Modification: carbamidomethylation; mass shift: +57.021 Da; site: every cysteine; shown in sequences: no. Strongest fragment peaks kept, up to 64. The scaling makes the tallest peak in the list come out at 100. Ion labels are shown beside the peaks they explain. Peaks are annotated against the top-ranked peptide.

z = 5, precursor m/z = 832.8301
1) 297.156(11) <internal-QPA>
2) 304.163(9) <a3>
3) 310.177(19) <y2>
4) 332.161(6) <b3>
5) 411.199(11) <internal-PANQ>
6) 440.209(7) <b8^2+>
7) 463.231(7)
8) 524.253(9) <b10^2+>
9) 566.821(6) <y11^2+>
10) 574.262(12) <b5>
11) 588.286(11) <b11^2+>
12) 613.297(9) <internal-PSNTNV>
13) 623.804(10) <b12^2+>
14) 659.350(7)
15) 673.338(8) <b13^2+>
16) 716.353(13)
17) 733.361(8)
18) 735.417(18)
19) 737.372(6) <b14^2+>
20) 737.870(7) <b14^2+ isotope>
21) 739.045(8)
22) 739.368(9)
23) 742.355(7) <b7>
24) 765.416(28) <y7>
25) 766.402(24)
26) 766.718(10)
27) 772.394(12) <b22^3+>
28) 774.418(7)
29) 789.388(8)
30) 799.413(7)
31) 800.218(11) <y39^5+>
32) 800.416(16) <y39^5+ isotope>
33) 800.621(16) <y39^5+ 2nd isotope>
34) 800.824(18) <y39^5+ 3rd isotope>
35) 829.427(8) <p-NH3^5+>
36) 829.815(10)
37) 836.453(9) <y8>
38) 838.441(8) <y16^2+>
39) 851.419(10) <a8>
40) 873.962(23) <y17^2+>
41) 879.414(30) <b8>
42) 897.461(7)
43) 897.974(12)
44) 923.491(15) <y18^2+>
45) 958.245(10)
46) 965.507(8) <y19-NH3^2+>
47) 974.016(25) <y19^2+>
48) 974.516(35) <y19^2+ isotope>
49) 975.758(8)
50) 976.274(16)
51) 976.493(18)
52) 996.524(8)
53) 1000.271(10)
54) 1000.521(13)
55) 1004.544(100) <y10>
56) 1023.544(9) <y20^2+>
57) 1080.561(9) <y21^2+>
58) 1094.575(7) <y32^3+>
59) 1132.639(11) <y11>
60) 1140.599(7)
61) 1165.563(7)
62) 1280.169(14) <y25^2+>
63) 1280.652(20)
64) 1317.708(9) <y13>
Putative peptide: YPANQPAHPAQAVQKPSNTNVTVAETQGQKPAAPSASLYK 99%
Modifications: none | Molecular formula: C182H287N53O59 | Precursor mass error: +1.3 ppm

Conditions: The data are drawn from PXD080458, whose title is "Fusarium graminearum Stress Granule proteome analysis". Taxonomy: Fusarium graminearum. Recorded for this sample: extract: stress granule-enriched fraction. Digested with trypsin. Instrument | Q Exactive.